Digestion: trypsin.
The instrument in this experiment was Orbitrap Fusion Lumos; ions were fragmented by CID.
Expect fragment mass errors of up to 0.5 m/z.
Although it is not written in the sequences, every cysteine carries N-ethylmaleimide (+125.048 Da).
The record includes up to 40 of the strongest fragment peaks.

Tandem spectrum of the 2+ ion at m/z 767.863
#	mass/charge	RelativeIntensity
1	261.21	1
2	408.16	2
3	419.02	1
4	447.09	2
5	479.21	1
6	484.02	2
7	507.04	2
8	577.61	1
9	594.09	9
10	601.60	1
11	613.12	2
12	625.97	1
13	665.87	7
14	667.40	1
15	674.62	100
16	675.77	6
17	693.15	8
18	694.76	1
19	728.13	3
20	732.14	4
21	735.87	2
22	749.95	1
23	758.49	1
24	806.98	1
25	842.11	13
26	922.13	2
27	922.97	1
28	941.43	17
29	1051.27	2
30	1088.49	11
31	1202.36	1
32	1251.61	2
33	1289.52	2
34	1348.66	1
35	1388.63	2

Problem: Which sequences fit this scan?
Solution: ADPYFVNDETHVK (99%)

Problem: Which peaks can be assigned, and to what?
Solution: {"y11^2": 674.62, "y8": 941.43, "y7": 842.11, "y9": 1088.49, "b5": 594.09, "b6": 693.15, "y11-H2O^2": 665.87, "y12^2": 732.14, "y6": 728.13, "b12": 1388.63, "y5": 613.12, "y10": 1251.61, "b9": 1051.27}

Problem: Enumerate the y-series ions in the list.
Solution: y5, y6, y7, y8, y9, y10, y11 and y12.

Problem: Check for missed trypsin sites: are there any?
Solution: It has none.